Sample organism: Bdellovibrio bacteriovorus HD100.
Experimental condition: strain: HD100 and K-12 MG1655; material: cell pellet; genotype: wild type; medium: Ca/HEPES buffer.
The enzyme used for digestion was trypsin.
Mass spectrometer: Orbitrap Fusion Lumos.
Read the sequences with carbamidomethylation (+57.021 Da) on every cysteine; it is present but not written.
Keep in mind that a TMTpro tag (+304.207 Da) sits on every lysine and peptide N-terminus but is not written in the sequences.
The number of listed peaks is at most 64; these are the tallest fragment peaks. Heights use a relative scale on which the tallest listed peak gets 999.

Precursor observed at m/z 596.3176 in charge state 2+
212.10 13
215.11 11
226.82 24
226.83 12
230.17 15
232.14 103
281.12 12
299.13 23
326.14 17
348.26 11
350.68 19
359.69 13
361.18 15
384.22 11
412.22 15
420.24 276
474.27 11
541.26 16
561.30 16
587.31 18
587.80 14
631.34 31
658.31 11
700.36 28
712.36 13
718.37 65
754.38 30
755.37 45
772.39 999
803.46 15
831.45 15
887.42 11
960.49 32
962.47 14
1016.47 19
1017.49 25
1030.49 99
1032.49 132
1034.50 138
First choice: DPNSIEGR
Certainty: 0.99
Lower-ranked matches: none
Modifications: only the fixed ones
Formula: C43[13C]7H83N13[15N]2O18
Monoisotopic mass: 1190.6216 Da
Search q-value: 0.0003
Protein's organism: Bdellovibrio bacteriovorus
Precursor neutral mass: 1190.621 Da
Assigned peaks: {"internal-PN": 212.10, "y2-NH3": 215.11, "y2": 232.14, "internal-PNS-H2O": 281.12, "internal-PNS": 299.13, "y3": 361.18, "internal-PNSI": 412.22, "b1": 420.24, "y4": 474.27, "internal-PNSIE": 541.26, "y5": 561.30, "p-H2O++": 587.31, "p-NH3++": 587.80, "b3": 631.34, "y6-NH3": 658.31, "b4-H2O": 700.36, "b4": 718.37, "y7-H2O": 754.38, "y7-NH3": 755.37, "y7": 772.39, "a5": 803.46, "b5": 831.45, "b6": 960.49}